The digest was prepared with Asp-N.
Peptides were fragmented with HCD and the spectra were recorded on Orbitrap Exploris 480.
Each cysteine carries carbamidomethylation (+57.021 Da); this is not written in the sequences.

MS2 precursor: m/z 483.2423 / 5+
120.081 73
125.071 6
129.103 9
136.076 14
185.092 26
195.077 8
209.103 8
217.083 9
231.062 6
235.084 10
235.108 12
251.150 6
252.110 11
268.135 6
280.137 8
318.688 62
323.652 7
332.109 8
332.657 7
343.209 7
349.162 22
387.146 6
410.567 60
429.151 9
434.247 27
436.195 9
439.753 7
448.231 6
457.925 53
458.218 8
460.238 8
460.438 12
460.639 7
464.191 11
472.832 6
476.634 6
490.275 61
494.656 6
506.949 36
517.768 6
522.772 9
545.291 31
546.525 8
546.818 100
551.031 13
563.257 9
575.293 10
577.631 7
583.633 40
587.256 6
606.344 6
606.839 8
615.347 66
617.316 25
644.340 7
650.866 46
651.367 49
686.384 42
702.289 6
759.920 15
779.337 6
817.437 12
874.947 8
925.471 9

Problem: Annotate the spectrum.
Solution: 343.209: y3, 318.688: y5(2+), 439.753: y7(2+), 490.275: y8(2+), 546.818: y9(2+), 615.347: y10(2+), 410.567: y10(3+), 650.866: y11(2+), 434.247: y11(3+), 686.384: y12(2+), 457.925: y12(3+), 759.920: y13(2+), 506.949: y13(3+), 817.437: y14(2+), 545.291: y14(3+), 874.947: y15(2+), 583.633: y15(3+), 925.471: y16(2+), 617.316: y16(3+), 460.238: y20(5+), 464.191: b4, 563.257: b5, 332.657: b6(2+), 779.337: b7, 606.344: y10-H2O(2+), 606.839: y10-NH3(2+), 195.077: b2-H2O, 323.652: b6-H2O(2+), 185.092: a2, 436.195: a4, 209.103: internal-AH, 217.083: internal-TD, 231.062: internal-DD, 251.150: internal-HL, 252.110: internal-NH, 332.109: internal-TDD, 349.162: internal-PNH, 448.231: internal-PNHV, 120.081: imm. F, 460.438: y20(5+) 13C, 460.639: y20(5+) 13C2, 651.367: y11(2+) 13C

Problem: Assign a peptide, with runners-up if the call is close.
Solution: DPNHVTDDFAAHLTLEHRAPR (99%)